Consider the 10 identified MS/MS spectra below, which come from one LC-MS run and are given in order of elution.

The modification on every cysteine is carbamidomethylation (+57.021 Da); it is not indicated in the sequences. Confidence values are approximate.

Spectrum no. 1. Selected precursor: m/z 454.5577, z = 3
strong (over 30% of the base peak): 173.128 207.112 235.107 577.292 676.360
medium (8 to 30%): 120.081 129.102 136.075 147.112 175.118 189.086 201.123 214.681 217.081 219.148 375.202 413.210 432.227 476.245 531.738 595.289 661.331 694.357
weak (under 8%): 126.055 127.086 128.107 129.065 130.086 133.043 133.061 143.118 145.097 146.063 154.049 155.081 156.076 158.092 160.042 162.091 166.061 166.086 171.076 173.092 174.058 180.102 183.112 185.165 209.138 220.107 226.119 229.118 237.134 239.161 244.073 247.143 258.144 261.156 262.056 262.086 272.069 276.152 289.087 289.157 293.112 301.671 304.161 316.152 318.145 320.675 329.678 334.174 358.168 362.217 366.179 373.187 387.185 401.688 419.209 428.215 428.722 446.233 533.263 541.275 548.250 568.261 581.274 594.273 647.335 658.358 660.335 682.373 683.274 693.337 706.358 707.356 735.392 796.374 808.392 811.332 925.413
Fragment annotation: 147.112 [y1 +K], 276.152 [y2 +E], 568.261 [y4 +YE], 796.374 [y6 +EV], 925.413 [y7 +E], 531.738 [y8(2+) +H], 581.274 [y9(2+) +V], 201.123 [b2 +SI], 129.102 [y1-H2O], 130.086 [y1-NH3], 258.144 [y2-H2O], 387.185 [y3-H2O], 183.112 [b2-H2O], 173.128 [a2], 136.075 [immonium Y]
Hits:
1. SIVHEEVYEEK: good
Molecular formula: C60H92N14O22 | Backbone bonds with an ion: 7 of 10 | Order taken from the database: S1-I2, E6-V7, Y8-E9

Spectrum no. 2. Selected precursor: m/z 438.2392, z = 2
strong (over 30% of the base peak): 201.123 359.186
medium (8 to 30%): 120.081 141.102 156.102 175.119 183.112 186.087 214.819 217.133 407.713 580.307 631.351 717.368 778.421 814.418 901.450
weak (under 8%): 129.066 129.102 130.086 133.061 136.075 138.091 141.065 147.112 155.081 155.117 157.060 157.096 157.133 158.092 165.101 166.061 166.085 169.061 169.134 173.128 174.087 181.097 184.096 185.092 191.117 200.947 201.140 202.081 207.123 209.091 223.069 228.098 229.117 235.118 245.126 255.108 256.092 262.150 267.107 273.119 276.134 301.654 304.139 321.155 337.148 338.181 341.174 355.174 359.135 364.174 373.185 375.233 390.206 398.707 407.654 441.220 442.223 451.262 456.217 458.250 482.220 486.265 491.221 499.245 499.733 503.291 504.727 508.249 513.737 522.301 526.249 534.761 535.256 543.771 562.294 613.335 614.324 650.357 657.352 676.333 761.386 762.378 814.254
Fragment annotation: 175.119 [y1 +R], 262.150 [y2 +S], 375.233 [y3 +L], 503.291 [y4 +Q], 650.357 [y5 +F], 373.185 [b3 +QPF], 614.324 [b5 +QL], 158.092 [y1-NH3], 245.126 [y2-NH3], 486.265 [y4-NH3], 209.091 [b2-NH3], 355.174 [b3-H2O], 120.081 [immonium F]
Hits:
1. QPFQLSR: good
Molecular formula: C39H62N12O11 | Backbone bonds with an ion: 5 of 6 | Order taken from the database: Q1-P2
Likely interfering peptide: DIANSPHELYR, charge 3, m/z 438.89; its peaks: 229.117 [b2], 338.181 [y2], 451.262 [y3], 580.307 [y4], 717.368 [y5], 814.418 [y6], 901.450 [y7]

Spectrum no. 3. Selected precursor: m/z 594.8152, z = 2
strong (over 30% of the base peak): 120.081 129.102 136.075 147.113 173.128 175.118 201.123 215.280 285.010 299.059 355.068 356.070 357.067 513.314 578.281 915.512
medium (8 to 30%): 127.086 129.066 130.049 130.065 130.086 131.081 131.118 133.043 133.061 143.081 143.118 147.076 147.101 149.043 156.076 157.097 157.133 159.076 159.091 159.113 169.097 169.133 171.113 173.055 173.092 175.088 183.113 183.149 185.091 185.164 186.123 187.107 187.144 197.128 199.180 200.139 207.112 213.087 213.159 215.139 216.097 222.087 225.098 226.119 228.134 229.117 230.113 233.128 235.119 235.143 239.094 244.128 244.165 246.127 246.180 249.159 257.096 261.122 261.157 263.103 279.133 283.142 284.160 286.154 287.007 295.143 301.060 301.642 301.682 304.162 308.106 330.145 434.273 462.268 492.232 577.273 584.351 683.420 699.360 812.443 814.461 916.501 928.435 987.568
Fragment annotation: 175.118 [y1 +R], 513.314 [y4 +PQL], 584.351 [y5 +A], 683.420 [y6 +V], 814.461 [y7 +M], 915.512 [y8 +T], 246.127 [a2], 133.043 [immonium C(cam)]
Hits:
1. LCTMVAPQLR: good
Molecular formula: C50H89N15O14S2 | Backbone bonds with an ion: 6 of 9 | Order taken from the database: L1-C2, P7-L9

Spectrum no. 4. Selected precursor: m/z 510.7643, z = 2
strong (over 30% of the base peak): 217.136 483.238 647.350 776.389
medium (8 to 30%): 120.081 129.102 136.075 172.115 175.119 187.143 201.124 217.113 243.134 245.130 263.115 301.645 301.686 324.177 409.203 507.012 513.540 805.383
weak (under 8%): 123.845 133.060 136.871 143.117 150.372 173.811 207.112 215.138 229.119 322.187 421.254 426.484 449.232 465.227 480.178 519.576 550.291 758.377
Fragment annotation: 175.119 [y1 +R], 322.187 [y2 +F], 421.254 [y3 +V], 550.291 [y4 +E], 647.350 [y5 +P], 324.177 [y5(2+)], 776.389 [y6 +E], 245.130 [b2 +MI], 758.377 [y6-H2O], 217.136 [a2], 201.124 [internal EV-CO], 215.138 [internal IE-CO], 229.119 [internal EV], 243.134 [internal IE], 120.081 [immonium F]
Hits:
1. MIEPEVFR: firm
Molecular formula: C46H73N11O13S | Backbone bonds with an ion: 6 of 7 | Order taken from the database: M1-I2

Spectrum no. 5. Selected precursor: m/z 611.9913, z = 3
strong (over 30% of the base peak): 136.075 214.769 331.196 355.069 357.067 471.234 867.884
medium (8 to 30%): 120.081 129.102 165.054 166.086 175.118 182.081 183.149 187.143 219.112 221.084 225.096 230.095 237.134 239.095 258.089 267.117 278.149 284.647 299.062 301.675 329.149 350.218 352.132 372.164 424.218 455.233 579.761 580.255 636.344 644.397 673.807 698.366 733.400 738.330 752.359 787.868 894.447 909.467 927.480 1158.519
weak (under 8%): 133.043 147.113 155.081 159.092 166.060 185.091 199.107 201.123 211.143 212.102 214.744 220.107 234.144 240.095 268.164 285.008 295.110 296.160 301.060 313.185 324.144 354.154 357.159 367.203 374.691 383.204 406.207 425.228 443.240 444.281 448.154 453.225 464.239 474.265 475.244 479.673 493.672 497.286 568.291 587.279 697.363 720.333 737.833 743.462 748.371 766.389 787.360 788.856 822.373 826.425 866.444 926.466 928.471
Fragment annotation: 147.113 [y1 +K], 234.144 [y2 +S], 331.196 [y3 +P], 444.281 [y4 +I], 644.397 [y6 +TV], 743.462 [y7 +V], 474.265 [y9(2+) +GM(ox)], 237.134 [b2 +VH], 350.218 [b3 +I], 497.286 [b4 +F], 129.102 [y1-H2O], 313.185 [y3-H2O], 120.081 [immonium F]
Hits:
1. VHIFFQDGM(ox)VTVIPSK: good
Molecular formula: C85H132N20O23S | Backbone bonds with an ion: 10 of 15 | Order taken from the database: V1-H2, F5-D7, G8-M9, T11-V12

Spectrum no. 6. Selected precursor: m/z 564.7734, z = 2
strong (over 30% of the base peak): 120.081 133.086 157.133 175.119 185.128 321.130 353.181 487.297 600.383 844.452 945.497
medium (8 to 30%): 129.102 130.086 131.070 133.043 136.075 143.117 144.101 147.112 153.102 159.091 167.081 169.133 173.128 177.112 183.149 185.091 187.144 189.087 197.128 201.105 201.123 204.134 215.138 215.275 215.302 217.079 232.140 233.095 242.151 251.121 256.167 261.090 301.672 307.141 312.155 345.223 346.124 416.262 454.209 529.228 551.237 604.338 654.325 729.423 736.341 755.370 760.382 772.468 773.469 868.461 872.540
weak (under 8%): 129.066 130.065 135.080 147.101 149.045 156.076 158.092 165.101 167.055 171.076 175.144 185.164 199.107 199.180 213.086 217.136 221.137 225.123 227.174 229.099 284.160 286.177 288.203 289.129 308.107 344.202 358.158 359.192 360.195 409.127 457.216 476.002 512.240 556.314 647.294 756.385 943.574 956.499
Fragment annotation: 147.112 [y1 +K], 307.141 [y2 +C], 454.209 [y3 +F], 654.325 [y5 +SL], 755.370 [y6 +T], 868.461 [y7 +I], 261.090 [b2 +EM], 129.102 [y1-H2O], 130.086 [y1-NH3], 289.129 [y2-H2O], 457.216 [b4-H2O], 233.095 [a2], 120.081 [immonium F], 133.043 [immonium C(cam)]
Hits:
1. EMITSLFCK: good
Molecular formula: C49H81N11O15S2 | Backbone bonds with an ion: 6 of 8 | Order taken from the database: E1-M2, S5-L6
Likely interfering peptide: ALTDELAALGR, charge 2, m/z 565.32; its peaks: 175.119 [y1], 185.128 [b2], 232.140 [y2], 286.177 [b3], 345.223 [y3], 416.262 [y4], 487.297 [y5], 600.383 [y6], 729.423 [y7], 844.452 [y8], 945.497 [y9]

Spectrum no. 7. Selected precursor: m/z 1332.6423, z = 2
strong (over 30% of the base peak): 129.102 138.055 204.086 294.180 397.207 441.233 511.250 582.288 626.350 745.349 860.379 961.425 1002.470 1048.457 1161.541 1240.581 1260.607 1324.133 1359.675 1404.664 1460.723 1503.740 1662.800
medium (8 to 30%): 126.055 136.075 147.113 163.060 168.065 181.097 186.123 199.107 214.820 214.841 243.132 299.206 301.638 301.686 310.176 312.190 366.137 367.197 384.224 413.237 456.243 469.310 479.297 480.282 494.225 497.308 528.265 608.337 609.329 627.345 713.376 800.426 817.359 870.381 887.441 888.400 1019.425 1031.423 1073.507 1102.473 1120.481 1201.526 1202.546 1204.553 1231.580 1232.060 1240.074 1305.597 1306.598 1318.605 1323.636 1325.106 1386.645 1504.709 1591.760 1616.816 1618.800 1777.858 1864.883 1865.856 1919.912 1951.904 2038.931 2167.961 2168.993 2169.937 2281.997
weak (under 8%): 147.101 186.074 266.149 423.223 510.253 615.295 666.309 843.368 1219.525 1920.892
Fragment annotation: 147.113 [y1 +K], 310.176 [y2 +Y], 397.207 [y3 +S], 511.250 [y4 +N], 582.288 [y5 +A], 745.349 [y6 +Y], 860.379 [y7 +D], 961.425 [y8 +T], 1048.457 [y9 +S], 1161.541 [y10 +L], 1260.607 [y11 +V], 1359.675 [y12 +V], 1460.723 [y13 +T], 1591.760 [y14 +M], 1662.800 [y15 +A], 1951.904 [y18 +SSD], 2038.931 [y19 +S], 2167.961 [y20 +E], 1240.074 [y23(2+) +PTL], 186.123 [b2 +GK], 384.224 [b4 +PT], 497.308 [b5 +L], 626.350 [b6 +E], 713.376 [b7 +S], 887.441 [b9 +SS], 1002.470 [b10 +D], 1073.507 [b11 +A], 1204.553 [b12 +M], 1305.597 [b13 +T], 1404.664 [b14 +V], 1503.740 [b15 +V], 1616.816 [b16 +L], 1919.912 [b19 +STD], 129.102 [y1-H2O], 494.225 [y4-NH3], 1031.423 [y9-NH3], 266.149 [b3-NH3], 367.197 [b4-NH3], 479.297 [b5-H2O], 480.282 [b5-NH3], 608.337 [b6-H2O], 609.329 [b6-NH3], 1386.645 [b14-H2O], 469.310 [a5], 1323.636 [prec-H2O(2+)], 1324.133 [prec-NH3(2+)], 181.097 [internal PT-H2O], 199.107 [internal PT], 243.132 [internal LE], 294.180 [internal PTL-H2O], 312.190 [internal PTL], 441.233 [internal PTLE], 528.265 [internal PTLES], 615.295 [internal PTLESS], 136.075 [immonium Y], 1240.581 [y23(2+) 13C], 1306.598 [b13 13C]
Hits:
1. GKPTLESSSDAMTVVLSTDYANSYK: firm
Molecular formula: C114H182N28O43S | Backbone bonds with an ion: 21 of 24 | Order taken from the database: G1-K2, P3-T4

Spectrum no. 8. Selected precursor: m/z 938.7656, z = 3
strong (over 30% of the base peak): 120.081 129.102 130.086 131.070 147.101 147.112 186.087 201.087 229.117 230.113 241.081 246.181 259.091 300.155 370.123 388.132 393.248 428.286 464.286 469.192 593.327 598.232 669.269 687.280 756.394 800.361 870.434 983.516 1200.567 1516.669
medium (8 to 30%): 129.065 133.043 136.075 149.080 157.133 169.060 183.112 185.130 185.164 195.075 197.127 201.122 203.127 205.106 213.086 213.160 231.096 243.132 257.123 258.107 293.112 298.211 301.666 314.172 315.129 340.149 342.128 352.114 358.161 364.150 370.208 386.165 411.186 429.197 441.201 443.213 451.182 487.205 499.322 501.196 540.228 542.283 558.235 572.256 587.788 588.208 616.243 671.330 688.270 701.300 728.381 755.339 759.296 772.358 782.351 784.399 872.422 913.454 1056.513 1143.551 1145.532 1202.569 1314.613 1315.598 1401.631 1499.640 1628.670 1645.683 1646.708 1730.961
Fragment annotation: 147.112 [y1 +K], 246.181 [y2 +V], 393.248 [y3 +F], 197.127 [y3(2+)], 464.286 [y4 +A], 593.327 [y5 +E], 756.394 [y6 +Y], 870.434 [y7 +N], 983.516 [y8 +I], 1143.551 [y9 +C], 1200.567 [y10 +G], 1314.613 [y11 +N], 1401.631 [y12 +S], 1516.669 [y13 +D], 259.091 [b2 +EE], 388.132 [b3 +E], 487.205 [b4 +V], 616.243 [b5 +E], 687.280 [b6 +A], 800.361 [b7 +L], 913.454 [b8 +L], 129.102 [y1-H2O], 130.086 [y1-NH3], 1499.640 [y13-NH3], 1628.670 [y14-NH3], 241.081 [b2-H2O], 370.123 [b3-H2O], 469.192 [b4-H2O], 598.232 [b5-H2O], 669.269 [b6-H2O], 782.351 [b7-H2O], 231.096 [a2], 129.065 [internal AG], 186.087 [internal GQ], 201.087 [internal EA], 201.122 [internal EV-CO], 229.117 [internal EV], 230.113 [internal QE-CO], 257.123 [internal AGQ], 258.107 [internal QE], 293.112 [internal YE], 298.211 [internal ALL], 300.155 [internal VEA], 314.172 [internal EAL], 315.129 [internal GQE], 340.149 [internal EEV-H2O], 358.161 [internal EEV], 364.150 [internal YEA], 370.208 [internal LAGQ], 386.165 [internal AGQE], 429.197 [internal EVEA], 120.081 [immonium F], 133.043 [immonium C(cam)], 136.075 [immonium Y]
Hits:
1. EEEVEALLAGQEDSNGCINYEAFVK: firm
Molecular formula: C120H184N30O46S | Backbone bonds with an ion: 20 of 24 | Order taken from the database: A9-E12

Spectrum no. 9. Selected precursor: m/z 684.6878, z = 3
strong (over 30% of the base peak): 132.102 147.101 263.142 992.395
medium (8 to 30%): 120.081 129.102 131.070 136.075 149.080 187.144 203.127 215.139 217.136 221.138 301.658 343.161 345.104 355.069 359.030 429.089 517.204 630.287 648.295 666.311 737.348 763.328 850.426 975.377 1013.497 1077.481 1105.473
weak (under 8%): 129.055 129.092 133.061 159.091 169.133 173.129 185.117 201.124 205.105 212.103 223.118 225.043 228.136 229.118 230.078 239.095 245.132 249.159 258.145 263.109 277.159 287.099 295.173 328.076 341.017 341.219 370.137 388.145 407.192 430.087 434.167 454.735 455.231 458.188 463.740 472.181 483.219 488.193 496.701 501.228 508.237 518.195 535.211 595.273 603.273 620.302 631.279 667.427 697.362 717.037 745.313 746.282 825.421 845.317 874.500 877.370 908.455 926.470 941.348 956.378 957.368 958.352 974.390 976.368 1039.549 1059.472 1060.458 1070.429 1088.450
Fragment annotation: 407.192 [y3 +MEK], 508.237 [y4 +T], 595.273 [y5 +S], 666.311 [y6 +A], 737.348 [y7 +A], 850.426 [y8 +L], 1013.497 [y9 +Y], 697.362 [b6], 825.421 [b7 +Q], 926.470 [b8 +T], 463.740 [b8(2+)], 1039.549 [b9 +I], 129.102 [y1-H2O], 258.145 [y2-H2O], 648.295 [y6-H2O], 908.455 [b8-H2O], 454.735 [b8-H2O(2+)], 455.231 [b8-NH3(2+)], 136.075 [immonium Y], 159.091 [immonium W]
Hits:
1. KIDGPWQTIYLAASTMEK: good
Molecular formula: C93H146N22O28S | Backbone bonds with an ion: 10 of 17 | Order taken from the database: K1-W6, M16-K18

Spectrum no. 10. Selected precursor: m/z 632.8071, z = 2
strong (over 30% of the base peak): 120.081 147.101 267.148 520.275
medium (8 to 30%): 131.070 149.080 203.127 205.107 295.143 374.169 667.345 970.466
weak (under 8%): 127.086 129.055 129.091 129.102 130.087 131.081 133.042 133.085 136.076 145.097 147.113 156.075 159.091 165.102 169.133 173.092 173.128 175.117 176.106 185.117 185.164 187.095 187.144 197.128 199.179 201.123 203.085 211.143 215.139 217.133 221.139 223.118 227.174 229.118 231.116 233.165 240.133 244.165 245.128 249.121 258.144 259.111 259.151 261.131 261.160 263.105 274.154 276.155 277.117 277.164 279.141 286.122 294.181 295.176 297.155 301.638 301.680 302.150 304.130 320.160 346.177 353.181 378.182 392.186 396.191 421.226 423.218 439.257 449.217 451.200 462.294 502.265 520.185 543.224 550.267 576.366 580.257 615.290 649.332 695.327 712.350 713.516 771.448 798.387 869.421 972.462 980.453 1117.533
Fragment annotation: 147.113 [y1 +K], 276.155 [y2 +E], 423.218 [y3 +F], 520.275 [y4 +P], 667.345 [y5 +F], 798.387 [y6 +M], 869.421 [y7 +A], 970.466 [y8 +T], 1117.533 [y9 +F], 295.143 [b2 +FF], 396.191 [b3 +T], 129.102 [y1-H2O], 130.087 [y1-NH3], 258.144 [y2-H2O], 502.265 [y4-H2O], 649.332 [y5-H2O], 550.267 [y9-H2O(2+)], 378.182 [b3-H2O], 449.217 [b4-H2O], 580.257 [b5-H2O], 267.148 [a2], 145.097 [internal TA-CO], 173.092 [internal TA], 203.085 [internal AM], 217.133 [internal FP-CO], 245.128 [internal FP], 249.121 [internal FT], 277.117 [internal FE], 286.122 [internal TAM-H2O], 302.150 [internal FTA-H2O], 304.130 [internal TAM], 320.160 [internal FTA], 374.169 [internal PFE], 451.200 [internal FTAM], 120.081 [immonium F]
Hits:
1. FFTAMFPFEK: firm
Molecular formula: C64H85N11O14S | Backbone bonds with an ion: 9 of 9 | Order taken from the database: none

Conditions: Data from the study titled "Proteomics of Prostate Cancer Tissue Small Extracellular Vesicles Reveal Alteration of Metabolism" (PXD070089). Sample species: Mus musculus. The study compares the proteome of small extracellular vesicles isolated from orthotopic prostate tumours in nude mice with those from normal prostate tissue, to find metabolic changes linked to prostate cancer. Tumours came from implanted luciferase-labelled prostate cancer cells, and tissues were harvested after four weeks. sEVs isolated by ultracentrifugation with an iodixanol cushion; urea lysis, reduction and alkylation, acetone precipitation, trypsin digestion, C18 desalting; label-free LC-MS/MS on a Q Exactive HF. Conditions of this sample: material: prostate tissue small extracellular vesicles; extract: ultracentrifugation with iodixanol density cushion. Protein digestion was performed with trypsin. The instrument in this experiment was Q Exactive HF; ions were fragmented by HCD.